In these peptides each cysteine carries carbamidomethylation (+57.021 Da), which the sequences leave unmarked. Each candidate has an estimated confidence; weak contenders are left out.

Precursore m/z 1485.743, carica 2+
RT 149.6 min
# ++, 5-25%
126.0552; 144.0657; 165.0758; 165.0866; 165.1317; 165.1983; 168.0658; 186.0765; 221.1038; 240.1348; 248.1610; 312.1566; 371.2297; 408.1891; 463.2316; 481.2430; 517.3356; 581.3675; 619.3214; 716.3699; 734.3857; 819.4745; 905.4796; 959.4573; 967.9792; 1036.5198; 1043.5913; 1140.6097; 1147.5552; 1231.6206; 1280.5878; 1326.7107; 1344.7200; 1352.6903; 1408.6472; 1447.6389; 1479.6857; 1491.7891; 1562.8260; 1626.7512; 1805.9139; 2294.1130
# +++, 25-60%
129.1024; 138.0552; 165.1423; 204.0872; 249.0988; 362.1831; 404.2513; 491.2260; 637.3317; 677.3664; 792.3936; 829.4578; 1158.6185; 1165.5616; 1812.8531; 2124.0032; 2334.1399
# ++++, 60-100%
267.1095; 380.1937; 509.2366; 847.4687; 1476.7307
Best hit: EHLEKPIPVDSVFAQDEMIDCIGVTK
Conf.: almost certain, 99%
Modifications: only the fixed ones | Chemical formula: C130H208N32O43S2 | Calculated mass: 2969.4514 Da | Matched intensity: 81% | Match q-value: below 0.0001 | Source protein: Ribosomal protein L3 (RpL3, Q5UAT8) | Location: 199-224 | Species: Bombyx mori | Observed mass: 2969.471 Da
Interpreted peaks: y1-H2O at 129.10, y2 at 248.16, b2-H2O at 249.10, b2 at 267.11, int(PVD) at 312.16, b3-H2O at 362.18, int(LEK) at 371.23, b3 at 380.19, y4 at 404.25, a4 at 481.24, b4-H2O at 491.23, b4 at 509.24, y5 at 517.34, b5-H2O at 619.32, b5 at 637.33, y6 at 677.37, b6-H2O at 716.37, b6 at 734.39, y7 at 792.39, a7 at 819.47, b7-H2O at 829.46, b7 at 847.47, y8 at 905.48, b17(2+) at 967.98, y9 at 1036.52, b9 at 1043.59, b10-H2O at 1140.61, b20(2+) at 1147.56, b10 at 1158.62, y10 at 1165.56, y22(2+) at 1231.62, y11 at 1280.59, b12-H2O at 1326.71, b12 at 1344.72, y24(2+) at 1352.69, y12 at 1408.65, p-H2O(2+) at 1476.73, y13 at 1479.69, b13 at 1491.79, b14 at 1562.83, y14 at 1626.75, b16 at 1805.91, y16 at 1812.85, y19 at 2124.00, b20 at 2294.11, y21 at 2334.14

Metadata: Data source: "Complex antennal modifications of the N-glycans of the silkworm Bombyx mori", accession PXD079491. The sample derives from Bombyx mori. Recorded for this sample: extract: HILIC glycopeptide enrichment, trypsin in-solution digest. The proteins had been digested by trypsin. Spectra were recorded on Q Exactive HF using HCD fragmentation.